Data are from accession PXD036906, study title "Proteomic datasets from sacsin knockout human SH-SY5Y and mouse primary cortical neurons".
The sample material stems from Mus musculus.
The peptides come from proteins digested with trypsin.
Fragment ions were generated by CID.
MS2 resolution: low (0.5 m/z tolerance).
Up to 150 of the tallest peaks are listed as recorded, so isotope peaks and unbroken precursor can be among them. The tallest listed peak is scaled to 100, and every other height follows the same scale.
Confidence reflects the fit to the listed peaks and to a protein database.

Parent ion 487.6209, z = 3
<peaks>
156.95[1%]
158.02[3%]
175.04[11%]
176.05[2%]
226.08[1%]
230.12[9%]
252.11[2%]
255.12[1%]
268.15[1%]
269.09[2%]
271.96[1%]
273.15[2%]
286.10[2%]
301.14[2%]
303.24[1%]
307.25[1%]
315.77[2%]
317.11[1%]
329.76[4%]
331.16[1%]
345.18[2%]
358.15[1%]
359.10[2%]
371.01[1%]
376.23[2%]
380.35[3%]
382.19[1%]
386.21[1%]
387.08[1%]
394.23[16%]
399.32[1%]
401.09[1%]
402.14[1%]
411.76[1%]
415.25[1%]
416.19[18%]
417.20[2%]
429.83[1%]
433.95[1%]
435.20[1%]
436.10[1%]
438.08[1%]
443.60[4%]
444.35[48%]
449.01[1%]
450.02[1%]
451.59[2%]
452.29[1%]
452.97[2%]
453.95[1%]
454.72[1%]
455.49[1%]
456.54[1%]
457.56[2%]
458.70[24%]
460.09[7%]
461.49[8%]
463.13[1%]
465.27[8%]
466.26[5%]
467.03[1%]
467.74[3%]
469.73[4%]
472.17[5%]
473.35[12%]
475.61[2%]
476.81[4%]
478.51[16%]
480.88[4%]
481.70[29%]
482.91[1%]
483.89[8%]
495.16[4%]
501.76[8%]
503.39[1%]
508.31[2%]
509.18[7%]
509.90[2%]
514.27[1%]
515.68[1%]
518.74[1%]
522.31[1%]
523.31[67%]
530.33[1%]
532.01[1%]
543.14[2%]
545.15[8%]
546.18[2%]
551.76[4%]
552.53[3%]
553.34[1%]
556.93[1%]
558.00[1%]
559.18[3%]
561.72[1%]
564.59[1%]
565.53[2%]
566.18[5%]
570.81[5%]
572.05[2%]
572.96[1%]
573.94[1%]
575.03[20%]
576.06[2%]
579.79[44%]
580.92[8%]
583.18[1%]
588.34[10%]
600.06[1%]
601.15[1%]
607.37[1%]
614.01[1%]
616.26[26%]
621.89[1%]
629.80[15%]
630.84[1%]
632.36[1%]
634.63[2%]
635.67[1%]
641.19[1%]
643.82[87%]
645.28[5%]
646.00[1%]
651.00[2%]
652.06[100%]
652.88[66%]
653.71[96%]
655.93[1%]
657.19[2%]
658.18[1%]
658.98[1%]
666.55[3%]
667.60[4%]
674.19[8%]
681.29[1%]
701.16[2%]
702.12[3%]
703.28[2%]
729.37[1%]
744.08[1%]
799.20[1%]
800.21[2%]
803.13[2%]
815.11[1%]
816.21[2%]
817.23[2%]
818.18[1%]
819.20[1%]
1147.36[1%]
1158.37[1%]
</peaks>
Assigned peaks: 175.04 y1 +R, 416.19 y3 +LQ, 545.15 y4 +E, 674.19 y5 +E, 301.14 b1 +(+229.16)-A, 394.23 b3++ +K(+229.16)E, 458.70 b4++ +E, 523.31 b5++ +E, 579.79 b6++ +L, 643.82 b7++ +Q, 158.02 y1-NH3, 481.70 p-H2O+++, 417.20 y3 M+1, 546.18 y4 M+1
Proposed peptide: (+229.16)-AK(+229.16)EEELQR, near certain, 99%
Chemical formula: C57[13C]8H111N15[15N]2O20 | Explained intensity: 32% | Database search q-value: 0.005 | Protein: Golgb1 protein (Golgb1, B2RWW2) | Position in protein: 2617-2624 | Organism: Mus musculus | Measured neutral mass: 1459.841 Da